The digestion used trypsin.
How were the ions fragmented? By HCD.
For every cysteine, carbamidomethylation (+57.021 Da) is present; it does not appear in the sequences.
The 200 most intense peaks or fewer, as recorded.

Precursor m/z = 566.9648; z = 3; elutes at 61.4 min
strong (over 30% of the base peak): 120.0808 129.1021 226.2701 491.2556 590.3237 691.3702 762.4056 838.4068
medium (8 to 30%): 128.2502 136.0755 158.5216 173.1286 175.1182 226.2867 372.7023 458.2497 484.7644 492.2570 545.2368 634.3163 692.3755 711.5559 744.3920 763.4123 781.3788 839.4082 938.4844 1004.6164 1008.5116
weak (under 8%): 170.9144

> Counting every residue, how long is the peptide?
The peptide has 16 residues.

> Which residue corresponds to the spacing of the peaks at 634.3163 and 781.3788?
Delta = 147.0625; match: phenylalanine (F) (residue mass 147.0684).

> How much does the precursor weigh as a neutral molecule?
1697.873 Da. Working: subtract the proton mass 1.00728 from the m/z, then multiply by 3.

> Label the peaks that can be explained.
imm. F (120.08); imm. Y (136.08); y_1+ (175.12); y_7-H2O++ (372.70); y_4+ (491.26); y_4+ 13C (492.26); y_5+ (590.32); b_6+ (634.32); y_6+ (691.37); y_6+ 13C (692.38); y_7-H2O+ (744.39); y_7+ (762.41); y_7+ 13C (763.41); b_7+ (781.38); b_8+ (838.41); b_8+ 13C (839.41); b_10+ (1008.51)

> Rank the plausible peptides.
VKN[Deamidated]GYAFGVATVSTQR
Confidence: fairly high, 90%
Lower-ranked matches: n/a

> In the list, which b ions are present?
b6, b7, b8 and b10.

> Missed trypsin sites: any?
After K2; 1 in total.

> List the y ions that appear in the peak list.
y1, y4, y5, y6 and y7.